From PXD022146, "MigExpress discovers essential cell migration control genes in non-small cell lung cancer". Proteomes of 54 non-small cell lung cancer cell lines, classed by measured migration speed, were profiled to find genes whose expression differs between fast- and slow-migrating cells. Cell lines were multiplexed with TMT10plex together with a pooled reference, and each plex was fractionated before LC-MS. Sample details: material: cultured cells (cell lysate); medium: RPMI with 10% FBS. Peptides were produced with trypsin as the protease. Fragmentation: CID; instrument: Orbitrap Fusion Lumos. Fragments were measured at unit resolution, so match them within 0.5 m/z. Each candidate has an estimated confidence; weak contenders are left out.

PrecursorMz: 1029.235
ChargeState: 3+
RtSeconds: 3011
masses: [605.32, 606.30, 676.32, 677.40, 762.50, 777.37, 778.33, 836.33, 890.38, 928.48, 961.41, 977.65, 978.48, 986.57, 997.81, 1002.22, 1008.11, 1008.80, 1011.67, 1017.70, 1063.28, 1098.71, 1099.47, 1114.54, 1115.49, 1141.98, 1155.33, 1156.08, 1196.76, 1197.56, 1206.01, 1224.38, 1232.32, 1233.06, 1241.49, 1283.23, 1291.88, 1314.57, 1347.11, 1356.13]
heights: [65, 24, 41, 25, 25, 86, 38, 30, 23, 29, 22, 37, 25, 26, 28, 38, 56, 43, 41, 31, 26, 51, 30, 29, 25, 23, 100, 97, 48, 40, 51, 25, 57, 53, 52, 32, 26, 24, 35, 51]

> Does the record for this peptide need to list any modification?
Yes, as follows: a TMT 6/10/11-plex tag on the N-terminus, oxidation on M13, oxidation on H17 and a TMT 6/10/11-plex tag on K24.

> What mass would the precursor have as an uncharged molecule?
3084.683 Da, the result of (m/z minus 1.00728) times 3.

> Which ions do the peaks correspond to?
605.32 [y3], 606.30 [y3 13C], 676.32 [y4], 762.50 [b12(2+)], 777.37 [y5], 778.33 [y5 13C], 836.33 [b13(2+) or y21(3+)], 890.38 [y6], 928.48 [b15-NH3(2+) or b15-H2O(2+)], 961.41 [y7], 986.57 [b16(2+)], 1063.28 [b17(2+)], 1098.71 [b18(2+)], 1114.54 [y8], 1115.49 [y8 13C], 1155.33 [b19(2+)], 1196.76 [y20(2+)], 1206.01 [b20(2+)], 1224.38 [b9], 1241.49 [b21(2+)], 1291.88 [b22(2+)], 1314.57 [y10], 1356.13 [b23(2+)]

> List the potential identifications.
{"(tmt)-VIHDNFGIVEGLM(ox)TTVH(ox)AITATQK(tmt)": "good"}

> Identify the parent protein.
Glyceraldehyde-3-phosphate dehydrogenase (GAPDH, P04406), residues 163 to 186.

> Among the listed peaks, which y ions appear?
y3, y4, y5, y6, y7, y8, y10 and y20.